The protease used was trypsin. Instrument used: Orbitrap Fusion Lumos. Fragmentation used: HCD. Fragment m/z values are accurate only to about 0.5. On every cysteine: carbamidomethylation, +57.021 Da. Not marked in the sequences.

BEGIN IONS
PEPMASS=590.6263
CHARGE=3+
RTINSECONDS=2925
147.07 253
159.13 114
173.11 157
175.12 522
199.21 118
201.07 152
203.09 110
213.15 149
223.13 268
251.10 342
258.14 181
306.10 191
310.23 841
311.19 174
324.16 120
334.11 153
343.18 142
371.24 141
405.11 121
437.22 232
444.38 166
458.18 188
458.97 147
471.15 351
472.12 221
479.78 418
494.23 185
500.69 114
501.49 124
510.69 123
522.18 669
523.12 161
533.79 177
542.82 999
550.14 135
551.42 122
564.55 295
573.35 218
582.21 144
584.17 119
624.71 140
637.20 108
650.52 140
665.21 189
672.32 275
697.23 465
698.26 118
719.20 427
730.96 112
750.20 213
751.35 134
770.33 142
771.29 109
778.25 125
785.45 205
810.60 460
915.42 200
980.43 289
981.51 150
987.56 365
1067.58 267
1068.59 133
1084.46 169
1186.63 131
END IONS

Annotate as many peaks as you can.
147.07	y1 +K
310.23	y2 +Y
213.15	y3++ +D
522.18	y4 +P
637.20	y5 +D
750.20	y6 +L
444.38	y7++ +H
500.69	y8++ +L
1186.63	y10 +AD
650.52	y11++ +I
719.20	y12++ +H
479.78	y12+++
334.11	b2 +FW
471.15	b3 +H
584.17	b4 +I
770.33	b6 +AD
510.69	b8++ +LH
624.71	b10++ +LD
730.96	b12++ +PD
306.10	a2
159.13	immonium W
523.12	y4 isotope
751.35	y6 isotope

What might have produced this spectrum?
FWHIADLHLDPDYK (0.99)

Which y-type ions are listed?
y1, y2, y3, y4, y5, y6, y7, y8, y10, y11 and y12.

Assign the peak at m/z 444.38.
Peak at m/z 444.38, assigned y7++: the last 7 residues (HLDPDYK), charge 2+.